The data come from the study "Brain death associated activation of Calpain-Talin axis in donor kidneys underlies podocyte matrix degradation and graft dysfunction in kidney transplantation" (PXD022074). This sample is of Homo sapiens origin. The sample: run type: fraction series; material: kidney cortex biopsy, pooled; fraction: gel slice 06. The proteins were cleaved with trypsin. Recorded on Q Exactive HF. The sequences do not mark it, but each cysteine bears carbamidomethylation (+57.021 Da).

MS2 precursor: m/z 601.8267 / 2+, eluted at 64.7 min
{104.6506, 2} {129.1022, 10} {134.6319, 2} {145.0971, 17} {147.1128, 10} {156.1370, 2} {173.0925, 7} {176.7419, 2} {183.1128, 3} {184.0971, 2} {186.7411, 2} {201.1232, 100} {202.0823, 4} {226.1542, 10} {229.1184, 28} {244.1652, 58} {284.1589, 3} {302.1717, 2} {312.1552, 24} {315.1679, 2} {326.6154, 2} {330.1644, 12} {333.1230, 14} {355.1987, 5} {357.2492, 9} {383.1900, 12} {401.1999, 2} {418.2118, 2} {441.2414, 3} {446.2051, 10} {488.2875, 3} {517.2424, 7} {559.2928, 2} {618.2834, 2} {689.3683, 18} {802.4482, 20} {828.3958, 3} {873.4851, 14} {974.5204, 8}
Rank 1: DLTALSNMLPK, very high
Modified residues: none
Formula: C52H91N13O17S
Calculated monoisotopic mass: 1201.6377 Da
Intensity explained: 91%
Cleavages seen: 8 of 10
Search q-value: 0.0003
From protein: Aminopeptidase N (ANPEP, P15144)
Location: 242-252
Order not fixed by the main ion series: D1-L2, S6-N7
Explained peaks:
201.12 → a(2)
244.17 → y(2)
229.12 → b(2)
312.16 → b(3)-H2O
802.45 → y(7)
689.37 → y(6)
145.10 → int TA-CO
873.49 → y(8)
333.12 → int SNM
383.19 → b(4)-H2O
330.16 → b(3)
446.21 → int LSNM
226.15 → y(2)-H2O
147.11 → y(1)
129.10 → y(1)-H2O
357.25 → y(3)
974.52 → y(9)
173.09 → int TA
202.08 → int SN
488.29 → y(4)
828.40 → b(8)-H2O
401.20 → b(4)
315.17 → int LSN
302.17 → a(3)